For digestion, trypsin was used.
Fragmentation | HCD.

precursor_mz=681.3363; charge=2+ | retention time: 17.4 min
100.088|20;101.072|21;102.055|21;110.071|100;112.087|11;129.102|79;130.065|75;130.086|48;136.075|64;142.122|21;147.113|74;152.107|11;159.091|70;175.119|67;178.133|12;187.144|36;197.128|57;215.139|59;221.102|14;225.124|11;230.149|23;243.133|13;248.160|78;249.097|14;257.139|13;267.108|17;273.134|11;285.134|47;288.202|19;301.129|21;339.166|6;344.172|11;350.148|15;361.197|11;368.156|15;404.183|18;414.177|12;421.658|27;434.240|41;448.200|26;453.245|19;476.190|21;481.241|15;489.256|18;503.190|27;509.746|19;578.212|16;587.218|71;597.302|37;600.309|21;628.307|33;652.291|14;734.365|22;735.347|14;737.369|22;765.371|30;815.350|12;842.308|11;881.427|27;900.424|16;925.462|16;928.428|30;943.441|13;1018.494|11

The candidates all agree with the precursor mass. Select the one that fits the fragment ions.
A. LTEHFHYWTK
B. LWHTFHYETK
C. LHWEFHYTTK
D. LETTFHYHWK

Candidate A. For the b and y ions, the match counts are 13 for A, 3 for B, 2 for C and 4 for D.

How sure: 99%
Assigned peaks:
147.113	y1
248.160	y2
434.240	y3
597.302	y4
734.365	y5
881.427	y6
1018.494	y7
509.746	y7(2+)
215.139	b2
481.241	b4
628.307	b5
765.371	b6
928.428	b7
129.102	y1-18
130.086	y1-17
230.149	y2-18
197.128	b2-18
187.144	a2
453.245	a4
600.309	a5
737.369	a6
249.097	internal-EH-18
257.139	internal-HF-28
267.108	internal-EH
273.134	internal-HY-28
285.134	internal-HF
301.129	internal-HY
350.148	internal-YW
368.156	internal-TEH
414.177	internal-EHF
448.200	internal-FHY
102.055	Imm-E
110.071	Imm-H
136.075	Imm-Y
159.091	Imm-W